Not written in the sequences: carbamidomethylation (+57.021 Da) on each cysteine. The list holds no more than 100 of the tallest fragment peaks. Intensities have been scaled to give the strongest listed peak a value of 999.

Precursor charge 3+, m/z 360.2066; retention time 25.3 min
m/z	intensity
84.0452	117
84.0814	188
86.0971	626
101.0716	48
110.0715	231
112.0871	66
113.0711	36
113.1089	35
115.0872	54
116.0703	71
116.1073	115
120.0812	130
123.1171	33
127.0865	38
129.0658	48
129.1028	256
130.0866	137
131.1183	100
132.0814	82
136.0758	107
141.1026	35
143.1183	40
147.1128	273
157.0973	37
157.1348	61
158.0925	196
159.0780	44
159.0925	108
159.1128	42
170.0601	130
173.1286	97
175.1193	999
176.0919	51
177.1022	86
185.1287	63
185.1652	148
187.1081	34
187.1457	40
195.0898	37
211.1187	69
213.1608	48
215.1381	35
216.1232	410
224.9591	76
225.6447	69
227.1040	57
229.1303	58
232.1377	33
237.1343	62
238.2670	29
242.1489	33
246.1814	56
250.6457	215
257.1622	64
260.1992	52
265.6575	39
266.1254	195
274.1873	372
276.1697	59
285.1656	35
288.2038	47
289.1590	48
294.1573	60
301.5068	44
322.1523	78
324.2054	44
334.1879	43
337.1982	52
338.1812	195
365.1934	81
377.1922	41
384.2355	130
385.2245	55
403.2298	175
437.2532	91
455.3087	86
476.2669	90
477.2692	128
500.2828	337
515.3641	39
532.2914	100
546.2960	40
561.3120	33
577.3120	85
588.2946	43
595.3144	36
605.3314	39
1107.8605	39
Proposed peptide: AGHVLTPEVR
Confidence: very strong, 99%
Calculated monoisotopic mass: 1077.5931 Da; Intensity explained: 42%; Cleavages seen: 7 of 9; Protein match: Roadblock/LC7 domain-containing protein (OGH68_24770, A0ABY6IBH2); Residues the ladder does not order: A1-G2, L5-T6
What each peak is: imm. E-18 84.0452 | imm. L/I 86.0971 | a2 101.0716 | imm. H 110.0715 | imm. R-17 112.0871 | b2 129.0658 | y1-17 158.0925 | y1 175.1193 | y4(2+) 250.6457 | y2-17 257.1622 | b3 266.1254 | y2 274.1873 | int. GHV 294.1573 | a4 337.1982 | b4 365.1934 | y3 403.2298 | y4 500.2828 | b6-18 561.3120

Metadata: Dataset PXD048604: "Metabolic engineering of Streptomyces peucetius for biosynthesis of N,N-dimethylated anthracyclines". Species sampled: Streptomyces peucetius subsp. caesius. The protein sample was treated with trypsin for digestion. The instrument was Q Exactive HF, and the fragmentation method was HCD.